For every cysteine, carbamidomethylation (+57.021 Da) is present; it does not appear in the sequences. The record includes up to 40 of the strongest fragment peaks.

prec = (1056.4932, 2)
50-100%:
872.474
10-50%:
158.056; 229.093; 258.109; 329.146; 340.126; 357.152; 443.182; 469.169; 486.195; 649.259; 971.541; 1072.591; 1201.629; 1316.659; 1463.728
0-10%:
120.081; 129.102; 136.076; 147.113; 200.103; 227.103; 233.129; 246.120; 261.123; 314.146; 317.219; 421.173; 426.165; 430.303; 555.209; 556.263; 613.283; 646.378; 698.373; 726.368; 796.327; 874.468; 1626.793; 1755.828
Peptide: [Acetyl]-N[Deamidated]AQEYFDETVPESELGIK
Probability: 85%
Alternative assignments: [Acetyl]-NAQ[Deamidated]EYFDETVPESELGIK (prob. 5%)
Mods: acetylation on the N-terminus and deamidation on N1; Chemical formula: C93H138N20O36; Mass error: +6.4 ppm; Intensity explained: 64%; Precursor neutral mass: 2110.972 Da
Ion assignments for the leading candidate:
| m/z | ion |
|---|---|
| 147.113 | y1 |
| 317.219 | y3 |
| 430.303 | y4 |
| 646.378 | y6 |
| 872.474 | y8 |
| 971.541 | y9 |
| 1072.591 | y10 |
| 1201.629 | y11 |
| 1316.659 | y12 |
| 1463.728 | y13 |
| 1626.793 | y14 |
| 1755.828 | y15 |
| 129.102 | y1-18 |
| 329.146 | a3 |
| 200.103 | internal-AQ |
| 227.103 | internal-PE |
| 258.109 | internal-QE |
| 421.173 | internal-QEY |
| 426.165 | internal-YFD |
| 443.182 | internal-PESE |
| 555.209 | internal-EYFD |
| 556.263 | internal-PESEL |
| 613.283 | internal-PESELG |
| 120.081 | Imm-F |
| 136.076 | Imm-Y |

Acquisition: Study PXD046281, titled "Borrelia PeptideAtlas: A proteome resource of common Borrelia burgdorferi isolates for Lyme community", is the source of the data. Species of origin: Borreliella burgdorferi. Conditions of this sample: run type: fraction series; strain: B31-5A4; extract: total proteome, high pH reversed-phase fractionation; fraction: fraction 10.